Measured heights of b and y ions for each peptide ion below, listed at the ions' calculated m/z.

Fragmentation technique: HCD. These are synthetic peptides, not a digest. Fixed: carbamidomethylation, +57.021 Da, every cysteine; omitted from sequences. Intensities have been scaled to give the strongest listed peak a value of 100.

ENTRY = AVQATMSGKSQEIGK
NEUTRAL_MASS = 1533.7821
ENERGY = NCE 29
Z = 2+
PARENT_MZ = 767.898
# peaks
(147.113 10.8) [y1], (171.113 27.0) [b2], (204.134 64.8) [y2], (299.171 75.7) [b3], (317.218 29.7) [y3]
(370.208 29.7) [b4], (446.261 10.8) [y4], (471.256 21.6) [b5], (532.774 2.7) [y10++], (574.320 8.1) [y5]
(583.298 16.2) [y11++], (602.297 5.4) [b6], (609.793 10.8) [b12++], (618.816 29.7) [y12++], (661.352 27.0) [y6]
(682.846 100.0) [y13++], (689.329 5.4) [b7], (732.380 16.2) [y14++], (789.446 10.8) [y7], (846.468 37.8) [y8]
(874.445 2.7) [b9], (933.500 72.9) [y9], (961.477 5.4) [b10], (1064.541 62.2) [y10], (1089.536 5.4) [b11]
(1165.588 72.9) [y11], (1218.578 29.7) [b12], (1236.625 62.2) [y12], (1331.662 16.2) [b13], (1364.684 13.5) [y13]
(1388.684 5.4) [b14]

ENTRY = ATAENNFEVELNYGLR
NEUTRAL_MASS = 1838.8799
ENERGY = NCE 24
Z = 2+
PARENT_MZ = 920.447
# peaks
(175.119 13.0) [y1], (345.224 31.0) [y3], (373.172 13.0) [b4], (508.288 30.0) [y4], (601.258 11.0) [b6]
(622.331 40.0) [y5], (735.415 32.0) [y6], (748.326 10.0) [b7], (834.405 13.0) [y14++], (864.457 88.0) [y7]
(877.369 10.0) [b8], (963.526 71.0) [y8], (1092.568 100.0) [y9], (1239.637 58.0) [y10], (1353.680 46.0) [y11]
(1467.723 30.0) [y12]

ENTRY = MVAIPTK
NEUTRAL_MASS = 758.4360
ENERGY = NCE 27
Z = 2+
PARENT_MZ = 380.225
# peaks
(147.113 8.0) [y1], (231.116 15.0) [b2], (248.160 5.0) [y2], (302.153 5.0) [b3], (345.213 100.0) [y3]
(458.297 7.0) [y4], (529.334 43.0) [y5], (628.403 22.0) [y6]

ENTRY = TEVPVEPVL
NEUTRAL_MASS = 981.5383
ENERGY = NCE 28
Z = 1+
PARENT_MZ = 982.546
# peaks
(231.098 19.0) [b2], (231.170 12.0) [y2], (328.223 78.0) [y3], (330.166 17.0) [b3], (427.219 17.0) [b4]
(457.266 18.0) [y4], (526.287 14.0) [b5], (653.387 100.0) [y6], (655.330 54.0) [b6], (752.455 13.0) [y7]
(851.451 6.0) [b8]

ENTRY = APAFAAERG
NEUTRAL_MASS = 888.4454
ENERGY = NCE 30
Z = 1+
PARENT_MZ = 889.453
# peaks
(169.097 7.0) [b2], (232.140 55.0) [y2], (240.134 19.0) [b3], (361.183 14.0) [y3], (387.203 47.0) [b4]
(458.240 33.0) [b5], (529.277 19.0) [b6], (658.320 14.0) [b7], (814.421 100.0) [b8]

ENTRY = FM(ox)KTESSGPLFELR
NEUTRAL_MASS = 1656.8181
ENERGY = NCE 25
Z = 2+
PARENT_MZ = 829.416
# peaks
(175.119 14.0) [y1], (288.203 23.0) [y2], (295.111 39.0) [b2], (417.246 15.0) [y3], (423.206 20.0) [b3]
(524.254 15.0) [b4], (564.314 10.0) [y4], (653.296 19.0) [b5], (682.364 100.0) [y12++], (740.328 8.0) [b6]
(755.882 18.0) [y13++], (774.451 18.0) [y6], (827.360 11.0) [b7], (831.472 32.0) [y7], (918.504 26.0) [y8]
(1005.536 53.0) [y9], (1094.519 3.0) [b10], (1134.579 46.0) [y10], (1235.627 70.0) [y11], (1241.587 4.0) [b11]
(1363.722 24.0) [y12]

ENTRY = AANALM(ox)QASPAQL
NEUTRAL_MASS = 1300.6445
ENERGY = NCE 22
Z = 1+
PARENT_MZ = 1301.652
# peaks
(260.160 2.0) [y2], (428.250 7.0) [y4], (441.246 3.0) [b5], (515.282 8.0) [y5], (586.320 2.0) [y6]
(588.281 5.0) [b6], (714.378 14.0) [y7], (716.340 18.0) [b7], (787.377 41.0) [b8], (861.413 13.0) [y8]
(874.409 100.0) [b9], (971.461 3.0) [b10], (974.498 4.0) [y9], (1042.499 18.0) [b11], (1045.535 4.0) [y10]
(1159.578 5.0) [y11], (1170.557 33.0) [b12]